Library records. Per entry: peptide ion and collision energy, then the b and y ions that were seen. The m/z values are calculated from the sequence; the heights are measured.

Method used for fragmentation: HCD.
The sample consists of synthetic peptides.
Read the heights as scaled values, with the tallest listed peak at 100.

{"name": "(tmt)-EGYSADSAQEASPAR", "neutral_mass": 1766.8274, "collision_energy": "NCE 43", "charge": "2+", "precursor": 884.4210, "moz": [175.119,246.156,343.209,359.213,416.234,430.241,501.278,579.298,630.321,666.330,737.367,758.379,829.416,852.394,916.448,939.426,1010.463,1031.475,1102.512,1138.521,1189.544,1267.564,1338.601,1352.608,1409.629,1593.723], "ab": [70,3,35,60,44,21,59,37,9,33,18,6,11,76,100,31,23,7,8,9,10,9,3,3,11,3], "ann": ["y1","y2","y3","b1","b2","y4","y5","b3","y6","b4","b5","y7","y8","b6","y9","b7","b8","y10","y11","b9","y12","b10","b11","y13","y14","b14"]}

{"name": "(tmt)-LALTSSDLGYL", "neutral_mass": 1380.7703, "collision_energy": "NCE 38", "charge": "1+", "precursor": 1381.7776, "moz": [295.165,343.254,414.291,527.375,628.423,715.455,802.487,917.514,1030.598,1087.620], "ab": [1,68,100,48,22,9,4,40,4,6], "ann": ["y2","b1","b2","b3","b4","b5","b6","b7","b8","b9"]}

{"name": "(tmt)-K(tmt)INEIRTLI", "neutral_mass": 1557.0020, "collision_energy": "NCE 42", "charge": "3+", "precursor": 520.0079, "moz": [132.102,245.186,294.218,346.234,350.760,407.781,472.302,502.335,528.845,606.895,615.419,657.419,744.461,858.504,943.598,971.588], "ab": [12,7,27,1,11,31,100,19,26,1,27,3,4,10,2,9], "ann": ["y1","y2","b1^2","y3","b2^2","b3^2","b4^2","y4","b5^2","b6^2","y5","b7^2","y6","y7","b4","y8"]}

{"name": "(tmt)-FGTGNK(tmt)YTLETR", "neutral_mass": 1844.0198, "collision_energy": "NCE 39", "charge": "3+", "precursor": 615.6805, "moz": [175.119,276.167,377.239,405.209,434.260,532.319,535.308,570.335,592.329,613.850,619.341,627.356,655.867,664.374,706.372,720.916,734.901,782.404,785.438,835.961], "ab": [36,100,11,3,4,28,5,2,6,19,8,2,14,31,7,24,18,6,51,16], "ann": ["y1","y2","b1","y3","b2","b6^2","b3","y7^2","b4","b7^2","y5","y8^2","y9^2","b8^2","b5","b9^2","y11^2","y6","b10^2","b11^2"]}

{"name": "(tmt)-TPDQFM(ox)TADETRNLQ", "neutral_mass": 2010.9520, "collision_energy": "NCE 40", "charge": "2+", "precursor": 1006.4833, "moz": [147.076,260.160,331.218,530.305,543.298,631.352,671.356,760.395,818.425,875.422,946.459,965.460,1047.506], "ab": [11,5,100,20,88,50,31,60,19,8,41,4,12], "ann": ["y1","y2","b1","y4","b3","y5","b4","y6","b5","y7","y8","b6","y9"]}

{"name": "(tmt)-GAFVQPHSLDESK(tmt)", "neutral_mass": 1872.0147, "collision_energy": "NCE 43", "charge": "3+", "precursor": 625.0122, "moz": [120.081,287.192,358.229,376.276,463.308,483.772,505.297,522.780,527.288,592.350,604.366,641.343,707.377,732.424,820.461,907.493,1044.552,1141.605], "ab": [3,5,26,14,22,4,100,4,3,24,68,1,18,63,13,25,3,3], "ann": ["F immonium","b1","b2","y1","y2","b7^2","b3","y7^2","b8^2","y3","b4","b10^2","y4","b5","y5","y6","y7","y8"]}

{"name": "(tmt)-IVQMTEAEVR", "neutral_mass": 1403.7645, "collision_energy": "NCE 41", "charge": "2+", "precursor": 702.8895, "moz": [175.119,274.187,343.254,403.230,442.323,474.267,570.381,603.310,701.422,704.357,802.469,835.398,931.512,963.456,1002.549,1062.525,1131.592,1230.660], "ab": [100,94,76,4,62,31,60,6,27,7,13,12,22,12,13,25,8,4], "ann": ["y1","y2","b1","y3","b2","y4","b3","y5","b4","y6","b5","y7","b6","y8","b7","y9","b8","b9"]}

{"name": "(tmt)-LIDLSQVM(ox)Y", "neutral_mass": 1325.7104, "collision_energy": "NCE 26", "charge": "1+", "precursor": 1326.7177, "moz": [329.117,343.254,428.185,456.338,571.365,643.276,684.449,771.481,871.387,899.540,984.471,998.608,1145.644], "ab": [2,6,2,13,37,1,30,25,1,55,2,100,32], "ann": ["y2","b1","y3","b2","b3","y5","b4","b5","y7","b6","y8","b7","b8"]}

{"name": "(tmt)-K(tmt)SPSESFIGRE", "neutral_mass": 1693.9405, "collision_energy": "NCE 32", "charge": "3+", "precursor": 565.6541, "moz": [148.060,294.218,304.162,337.734,361.183,429.776,474.267,494.297,537.813,587.428,611.348,621.336,667.890,674.460,696.400,708.367,837.410,924.442,1021.495,1108.527], "ab": [12,30,2,52,10,18,8,58,77,8,100,10,45,5,30,35,10,8,27,15], "ann": ["y1","b1^2","y2","b2^2","y3","b4^2","y4","b5^2","b6^2","b1","b7^2","y5","b8^2","b2","b9^2","y6","y7","y8","y9","y10"]}

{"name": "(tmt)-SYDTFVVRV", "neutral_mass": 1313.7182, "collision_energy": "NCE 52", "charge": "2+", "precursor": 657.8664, "moz": [118.086,274.187,317.202,373.256,472.324,480.266,595.292,619.393,696.340,720.440,843.409], "ab": [1,22,37,11,2,15,100,1,36,5,8], "ann": ["y1","y2","b1","y3","y4","b2","b3","y5","b4","y6","b5"]}

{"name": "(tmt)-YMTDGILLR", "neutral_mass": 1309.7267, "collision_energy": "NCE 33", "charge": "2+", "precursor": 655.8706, "moz": [175.119,393.234,524.274,571.393,740.349,787.467,797.370,910.454,918.508,1023.538,1136.622], "ab": [69,25,12,100,56,6,25,31,12,19,6], "ann": ["y1","b1","b2","y5","b4","y7","b5","b6","y8","b7","b8"]}

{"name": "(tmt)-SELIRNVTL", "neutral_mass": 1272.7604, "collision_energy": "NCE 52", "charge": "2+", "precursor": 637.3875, "moz": [132.102,233.150,317.202,414.769,446.245,559.329,602.362,672.413,715.446,828.514], "ab": [6,7,19,6,100,64,2,12,2,1], "ann": ["y1","y2","b1","y7^2","b2","b3","y5","b4","y6","b5"]}

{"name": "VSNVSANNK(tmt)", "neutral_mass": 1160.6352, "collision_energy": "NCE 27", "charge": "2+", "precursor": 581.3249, "moz": [301.151,376.276,400.219,431.253,488.275,490.319,604.362,675.399,762.431,861.499], "ab": [33,17,27,5,9,15,35,33,100,13], "ann": ["b3","y1","b4","y6^2","y7^2","y2","y3","y4","y5","y6"]}

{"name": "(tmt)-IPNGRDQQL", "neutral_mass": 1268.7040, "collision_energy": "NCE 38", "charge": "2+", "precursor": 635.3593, "moz": [260.160,343.254,384.240,441.753,464.236,505.783,554.350,569.812,611.371,716.369,830.411,882.500,927.464], "ab": [1,77,4,21,2,4,5,7,3,3,3,2,100], "ann": ["y2","b1","b5^2","b6^2","y8^2","b7^2","b3","b8^2","b4","y6","y7","b6","y8"]}